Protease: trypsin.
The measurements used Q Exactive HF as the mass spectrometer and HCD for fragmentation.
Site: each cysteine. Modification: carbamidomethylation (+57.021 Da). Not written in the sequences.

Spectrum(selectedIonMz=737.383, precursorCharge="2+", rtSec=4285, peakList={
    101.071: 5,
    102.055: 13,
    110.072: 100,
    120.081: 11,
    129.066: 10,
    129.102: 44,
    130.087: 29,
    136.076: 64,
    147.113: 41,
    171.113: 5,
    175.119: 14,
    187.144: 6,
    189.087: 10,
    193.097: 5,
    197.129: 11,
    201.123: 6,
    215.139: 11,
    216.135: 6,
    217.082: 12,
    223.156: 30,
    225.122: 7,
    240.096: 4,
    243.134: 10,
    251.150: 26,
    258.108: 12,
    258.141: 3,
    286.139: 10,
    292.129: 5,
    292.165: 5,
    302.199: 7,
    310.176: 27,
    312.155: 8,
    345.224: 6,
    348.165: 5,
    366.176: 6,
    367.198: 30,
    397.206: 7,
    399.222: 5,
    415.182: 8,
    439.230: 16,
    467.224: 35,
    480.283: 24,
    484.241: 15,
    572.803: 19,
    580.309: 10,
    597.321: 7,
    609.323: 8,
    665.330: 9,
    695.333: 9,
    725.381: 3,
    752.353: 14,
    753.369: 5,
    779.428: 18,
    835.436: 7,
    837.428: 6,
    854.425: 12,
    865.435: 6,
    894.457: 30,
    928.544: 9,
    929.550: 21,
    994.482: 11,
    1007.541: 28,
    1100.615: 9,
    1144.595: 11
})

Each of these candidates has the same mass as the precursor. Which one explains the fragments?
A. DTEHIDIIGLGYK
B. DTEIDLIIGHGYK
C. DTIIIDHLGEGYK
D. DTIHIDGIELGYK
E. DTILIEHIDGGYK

Option D: DTIHIDGIELGYK. Matched fragment ions of the b and y series: 6 for A, 4 for B, 6 for C, 17 for D and 6 for E.

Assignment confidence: 99%
Peak labels:
| m/z | ion |
|---|---|
| 110.07 | imm. H |
| 136.08 | imm. Y |
| 129.10 | y1-H2O |
| 147.11 | y1 |
| 467.22 | b4 |
| 223.16 | internal-IH-CO |
| 894.46 | y8 |
| 367.20 | y3 |
| 130.09 | y1-NH3 |
| 1007.54 | y9 |
| 310.18 | y2 |
| 251.15 | internal-IH |
| 480.28 | y4 |
| 572.80 | y10 2+ |
| 779.43 | y7 |
| 439.23 | a4 |
| 752.35 | b7 |
| 102.06 | imm. E |
| 217.08 | b2 |
| 197.13 | internal-TI-H2O |
| 994.48 | b9 |
| 1144.60 | y10 |
| 215.14 | internal-TI |
| 243.13 | internal-IE |
| 580.31 | b5 |
| 189.09 | a2 |
| 286.14 | internal-IDG |
| 695.33 | b6 |
| 312.16 | b3-H2O |
| 415.18 | internal-DGIE |
| 609.32 | y5 |
| 225.12 | internal-IE-H2O |
| 366.18 | internal-HID |
| 865.44 | b8 |
| 187.14 | internal-TI-CO |
| 171.11 | internal-GI |
| 292.17 | y2-H2O |
| 399.22 | internal-IDGI |